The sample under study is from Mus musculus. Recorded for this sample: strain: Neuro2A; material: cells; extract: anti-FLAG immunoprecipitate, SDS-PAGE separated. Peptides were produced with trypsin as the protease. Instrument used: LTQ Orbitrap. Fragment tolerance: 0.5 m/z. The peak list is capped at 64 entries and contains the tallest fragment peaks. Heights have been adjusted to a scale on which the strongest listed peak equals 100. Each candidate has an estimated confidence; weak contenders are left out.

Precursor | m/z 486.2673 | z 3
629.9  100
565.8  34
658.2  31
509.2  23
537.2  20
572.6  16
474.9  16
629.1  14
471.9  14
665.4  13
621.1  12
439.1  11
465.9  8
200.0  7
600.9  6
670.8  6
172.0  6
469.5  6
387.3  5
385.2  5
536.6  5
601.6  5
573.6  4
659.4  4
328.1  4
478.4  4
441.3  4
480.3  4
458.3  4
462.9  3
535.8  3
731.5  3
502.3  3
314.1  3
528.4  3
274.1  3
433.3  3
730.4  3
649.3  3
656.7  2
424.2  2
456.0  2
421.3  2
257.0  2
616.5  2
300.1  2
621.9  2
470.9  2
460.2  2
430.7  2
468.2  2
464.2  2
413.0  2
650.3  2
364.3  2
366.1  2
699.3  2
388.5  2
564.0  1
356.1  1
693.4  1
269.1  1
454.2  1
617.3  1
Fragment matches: y2 = 274.1; y3 = 387.3; y4 = 502.3; y6 = 730.4; y9(2+) = 537.2; y10(2+) = 572.6; y11(2+) = 629.1; y12(2+) = 665.4; b2 = 200.0; b3 = 314.1; b4 = 385.2; b10(2+) = 535.8; a2 = 172.0; y3 M+1 = 388.5
Leading candidate: [+57.0215]-AANAITKNNDLVR
Match confidence: 0.50
Could also be: AANAITK[+57.0215]NNDLVR (prob. 0.35)
Protein match: Tropomodulin-3 (Tmod3, Q9JHJ0); Species: Mus musculus